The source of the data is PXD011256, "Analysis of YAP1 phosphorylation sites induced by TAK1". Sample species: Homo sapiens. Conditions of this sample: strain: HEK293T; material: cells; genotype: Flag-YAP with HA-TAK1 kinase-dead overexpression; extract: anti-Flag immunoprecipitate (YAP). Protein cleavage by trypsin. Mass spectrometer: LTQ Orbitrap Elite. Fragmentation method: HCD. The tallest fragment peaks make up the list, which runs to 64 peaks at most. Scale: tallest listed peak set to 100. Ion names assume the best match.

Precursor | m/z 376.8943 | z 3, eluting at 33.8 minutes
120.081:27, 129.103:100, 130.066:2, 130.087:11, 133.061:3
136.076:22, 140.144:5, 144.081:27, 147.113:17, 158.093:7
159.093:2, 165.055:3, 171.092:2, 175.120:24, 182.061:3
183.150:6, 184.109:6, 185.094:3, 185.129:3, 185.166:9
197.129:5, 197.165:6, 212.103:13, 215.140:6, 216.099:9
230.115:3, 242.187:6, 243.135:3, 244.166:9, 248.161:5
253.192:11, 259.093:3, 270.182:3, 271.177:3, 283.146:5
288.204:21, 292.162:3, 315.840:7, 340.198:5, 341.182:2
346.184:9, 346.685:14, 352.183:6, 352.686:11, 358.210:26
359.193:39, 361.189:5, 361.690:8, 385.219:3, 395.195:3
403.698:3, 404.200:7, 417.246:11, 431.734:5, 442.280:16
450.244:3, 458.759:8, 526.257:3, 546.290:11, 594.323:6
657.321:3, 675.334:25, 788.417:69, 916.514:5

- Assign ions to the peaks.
  y1 (175.120) | y2 (288.204) | y3 (417.246) | y4 (546.290) | y5 (675.334) | y6 (788.417) | y7 (916.514) | y7++ (458.759) | y1-NH3 (158.093) | y2-NH3 (271.177) | y5-H2O (657.321) | y7-NH3++ (450.244) | a2 (185.166)

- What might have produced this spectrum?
  VIKLEEELR
Conf.: 99%

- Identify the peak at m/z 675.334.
  Ion: y5. m/z: 675.334. Corresponds to the last 5 residues (EEELR), charge 1+.

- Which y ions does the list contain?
  y1, y2, y3, y4, y5, y6 and y7.

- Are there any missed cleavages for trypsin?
  1 in total, after K3.

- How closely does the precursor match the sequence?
  The m/z calculates to 376.8923, so the error is +5.3 ppm.